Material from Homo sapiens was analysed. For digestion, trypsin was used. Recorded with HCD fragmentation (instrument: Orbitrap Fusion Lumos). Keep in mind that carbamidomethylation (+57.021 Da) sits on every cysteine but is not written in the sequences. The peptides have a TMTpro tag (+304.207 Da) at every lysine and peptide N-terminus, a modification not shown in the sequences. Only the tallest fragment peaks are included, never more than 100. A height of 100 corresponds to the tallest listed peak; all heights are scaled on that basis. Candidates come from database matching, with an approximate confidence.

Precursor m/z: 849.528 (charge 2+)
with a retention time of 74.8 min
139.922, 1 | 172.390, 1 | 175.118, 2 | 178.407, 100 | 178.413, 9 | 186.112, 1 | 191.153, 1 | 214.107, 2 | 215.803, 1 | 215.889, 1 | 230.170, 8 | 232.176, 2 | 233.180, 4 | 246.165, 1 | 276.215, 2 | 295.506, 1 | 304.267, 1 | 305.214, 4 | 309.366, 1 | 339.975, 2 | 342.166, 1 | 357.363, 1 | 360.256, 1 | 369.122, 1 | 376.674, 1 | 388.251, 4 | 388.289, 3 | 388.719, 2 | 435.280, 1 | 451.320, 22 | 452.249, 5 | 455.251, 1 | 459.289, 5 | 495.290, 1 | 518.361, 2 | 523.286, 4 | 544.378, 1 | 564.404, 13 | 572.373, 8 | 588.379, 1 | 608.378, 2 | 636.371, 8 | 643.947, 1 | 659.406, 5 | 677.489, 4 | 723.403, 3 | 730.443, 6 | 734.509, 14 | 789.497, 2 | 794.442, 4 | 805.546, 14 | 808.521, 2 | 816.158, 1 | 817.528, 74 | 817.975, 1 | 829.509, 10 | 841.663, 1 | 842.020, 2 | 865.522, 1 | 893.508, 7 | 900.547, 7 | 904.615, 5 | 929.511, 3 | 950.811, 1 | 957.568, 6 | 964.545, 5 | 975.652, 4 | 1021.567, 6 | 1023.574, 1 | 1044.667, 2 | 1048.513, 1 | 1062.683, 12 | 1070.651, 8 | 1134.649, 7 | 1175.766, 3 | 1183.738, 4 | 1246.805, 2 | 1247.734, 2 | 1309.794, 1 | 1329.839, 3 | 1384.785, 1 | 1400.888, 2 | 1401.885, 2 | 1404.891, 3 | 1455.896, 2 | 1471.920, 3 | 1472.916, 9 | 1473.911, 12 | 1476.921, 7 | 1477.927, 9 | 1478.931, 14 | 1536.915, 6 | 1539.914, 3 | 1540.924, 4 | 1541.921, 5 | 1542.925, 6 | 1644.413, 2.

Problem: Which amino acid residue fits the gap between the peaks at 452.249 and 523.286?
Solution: The peaks are 71.037 apart, matching alanine (A) with residue mass 71.037.

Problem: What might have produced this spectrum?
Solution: M(+15.99)AISAVAGILK
Assignment confidence: secure, 99%

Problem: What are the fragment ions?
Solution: 305.214 cleaved tag, 451.320 y(1), 452.249 b(1), 459.289 b(2)-CH4SO, 495.290 a(2), 523.286 b(2), 564.404 y(2), 572.373 b(3)-CH4SO, 608.378 a(3), 636.371 b(3), 659.406 b(4)-CH4SO, 677.489 y(3), 723.403 b(4), 730.443 b(5)-CH4SO, 734.509 y(4), 794.442 b(5), 805.546 y(5), 817.528 p-CH4SO^2, 829.509 b(6)-CH4SO, 893.508 b(6), 900.547 b(7)-CH4SO, 904.615 y(6), 957.568 b(8)-CH4SO, 964.545 b(7), 975.652 y(7), 1021.567 b(8), 1044.667 y(8)-H2O, 1062.683 y(8), 1070.651 b(9)-CH4SO, 1134.649 b(9), 1175.766 y(9), 1183.738 b(10)-CH4SO, 1246.805 y(10), 1247.734 b(10)

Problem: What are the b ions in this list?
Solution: b1, b2, b3, b4, b5, b6, b7, b8, b9 and b10.

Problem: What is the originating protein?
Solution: Proteasome activator complex subunit 4 (PSME4, Q14997), residues 1203 to 1213.

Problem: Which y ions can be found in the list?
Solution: y1, y2, y3, y4, y5, y6, y7, y8, y9 and y10.